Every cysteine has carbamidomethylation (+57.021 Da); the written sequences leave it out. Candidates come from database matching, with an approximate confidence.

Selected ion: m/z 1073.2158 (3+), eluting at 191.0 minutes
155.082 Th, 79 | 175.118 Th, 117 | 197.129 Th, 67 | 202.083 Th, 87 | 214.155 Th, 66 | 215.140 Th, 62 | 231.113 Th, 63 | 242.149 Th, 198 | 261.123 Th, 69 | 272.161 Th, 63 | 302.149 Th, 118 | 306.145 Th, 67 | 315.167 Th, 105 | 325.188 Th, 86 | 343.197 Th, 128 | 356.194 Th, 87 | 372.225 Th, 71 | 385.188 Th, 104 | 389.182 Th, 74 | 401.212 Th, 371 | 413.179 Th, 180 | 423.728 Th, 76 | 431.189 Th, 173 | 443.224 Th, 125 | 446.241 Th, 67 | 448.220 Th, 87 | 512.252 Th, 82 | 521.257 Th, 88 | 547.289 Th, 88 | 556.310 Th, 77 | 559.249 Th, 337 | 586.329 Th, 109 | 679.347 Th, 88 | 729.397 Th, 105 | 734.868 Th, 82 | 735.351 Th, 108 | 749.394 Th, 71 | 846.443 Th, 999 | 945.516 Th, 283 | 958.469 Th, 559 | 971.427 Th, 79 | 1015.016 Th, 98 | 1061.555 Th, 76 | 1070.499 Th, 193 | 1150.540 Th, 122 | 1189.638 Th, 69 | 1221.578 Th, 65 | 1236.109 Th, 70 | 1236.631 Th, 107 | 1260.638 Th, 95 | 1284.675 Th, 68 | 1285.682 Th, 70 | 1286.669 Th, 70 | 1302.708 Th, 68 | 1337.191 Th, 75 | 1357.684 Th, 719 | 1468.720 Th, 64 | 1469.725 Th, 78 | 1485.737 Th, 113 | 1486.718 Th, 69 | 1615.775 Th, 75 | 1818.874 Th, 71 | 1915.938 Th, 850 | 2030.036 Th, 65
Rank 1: AGLTGFTVSNLQIPGFEQPWEVPYGKPER [confident, 99%]
Chemical formula: C149H221N37O43; Calculated monoisotopic mass: 3216.6244 Da; Mass error: +0.4 ppm; Share of listed intensity explained: 83%; Backbone bonds with an ion: 17 of 28; Taxon: Pseudomonas aeruginosa; Precursor neutral mass: 3216.626 Da
Peak assignments: 846.44 = y7, 1915.94 = y16, 1357.68 = y11, 958.47 = y16^2+, 401.21 = y3, 559.25 = internal PGFEQ, 945.52 = y8, 242.15 = b3, 413.18 = internal PWE, 431.19 = internal PGFE, 343.20 = b4, 443.22 = internal SNLQ, 302.15 = internal PGF, 175.12 = y1, 1485.74 = y12, 586.33 = y5, 729.40 = b8-H2O, 315.17 = internal SNL, 1015.02 = y17^2+, 1260.64 = y10, 679.35 = y11^2+, 547.29 = b6, 202.08 = internal SN, 356.19 = internal NLQ, 325.19 = b4-H2O, 734.87 = y12-NH3^2+, 512.25 = internal PWEV, 155.08 = internal PG, 1469.73 = y12-NH3 13C, 1061.56 = b11, 423.73 = y7^2+, 749.39 = y6, 1818.87 = y15, 1236.11 = y21^2+, 1285.68 = b13-NH3, 261.12 = internal PY, 1189.64 = b12, 1284.68 = b13-H2O, 1302.71 = b13, 197.13 = internal VP, 306.15 = internal TGF, 446.24 = internal PYGK, 214.16 = a3, 1468.72 = y12-NH3, 272.16 = internal GLT, 215.14 = internal LT

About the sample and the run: The specimen is from Pseudomonas aeruginosa PAO1. Recorded for this sample: material: cells; medium: M9 minimal medium; time: 16 h (mid-log phase). The protein sample was treated with trypsin for digestion. Spectrometer: Q Exactive.